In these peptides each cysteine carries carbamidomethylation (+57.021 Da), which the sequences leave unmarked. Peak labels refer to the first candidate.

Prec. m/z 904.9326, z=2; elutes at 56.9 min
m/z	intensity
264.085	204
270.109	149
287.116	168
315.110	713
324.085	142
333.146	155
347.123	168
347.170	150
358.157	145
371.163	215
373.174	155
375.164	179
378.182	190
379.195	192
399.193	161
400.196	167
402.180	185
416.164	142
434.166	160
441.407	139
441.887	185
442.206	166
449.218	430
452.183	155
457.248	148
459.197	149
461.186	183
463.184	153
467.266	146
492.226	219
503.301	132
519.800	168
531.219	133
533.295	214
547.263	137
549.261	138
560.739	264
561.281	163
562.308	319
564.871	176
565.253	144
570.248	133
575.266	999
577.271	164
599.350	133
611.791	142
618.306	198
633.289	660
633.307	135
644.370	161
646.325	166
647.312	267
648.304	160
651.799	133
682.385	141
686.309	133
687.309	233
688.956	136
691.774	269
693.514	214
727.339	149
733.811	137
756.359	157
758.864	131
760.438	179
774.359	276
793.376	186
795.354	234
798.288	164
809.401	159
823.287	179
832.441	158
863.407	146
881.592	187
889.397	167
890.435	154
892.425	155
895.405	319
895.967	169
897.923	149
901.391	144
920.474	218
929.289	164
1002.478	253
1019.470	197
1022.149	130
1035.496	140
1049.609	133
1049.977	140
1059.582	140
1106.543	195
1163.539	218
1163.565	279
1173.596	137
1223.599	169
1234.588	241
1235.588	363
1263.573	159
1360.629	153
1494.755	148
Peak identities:
m/z 378.182: y3 +ACK
m/z 449.218: y4 +A
m/z 562.308: y5 +L
m/z 920.474: y8 +INM
m/z 1035.496: y9 +D
m/z 1106.543: y10 +A
m/z 1163.565: y11 +G
m/z 1234.588: y12 +A
m/z 1494.755: y14 +FI
m/z 315.110: b3 +PGC
m/z 575.266: b5 +FI
m/z 774.359: b8 +AGA
m/z 889.397: b9 +D
m/z 1002.478: b10 +I
m/z 1360.629: b13 +NML
m/z 756.359: b8-H2O
m/z 287.116: a3
m/z 492.226: int. CFIA
m/z 1235.588: y12 iso1
Best candidate: PGCFIAGADINMLAACK, confident
Modified residues: only the fixed ones | Molecular formula: C77H125N21O23S3 | Monoisotopic mass: 1807.8419 Da | Error: +4.8 ppm | Share of listed intensity explained: 29% | Cleavages seen: 10 of 16 | Source protein: Trifunctional enzyme subunit alpha, mitochondrial (HADHA, P40939) | Location: 95-111 | Measured neutral mass: 1807.851 Da

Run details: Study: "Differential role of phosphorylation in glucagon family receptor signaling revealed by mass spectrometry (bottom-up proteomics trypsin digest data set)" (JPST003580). The sample analysed here came from Homo sapiens. Recorded for this sample: strain: FreeStyle 293-F; material: cells; treatment: vehicle (DMSO); time: 10 min. Digestion: trypsin.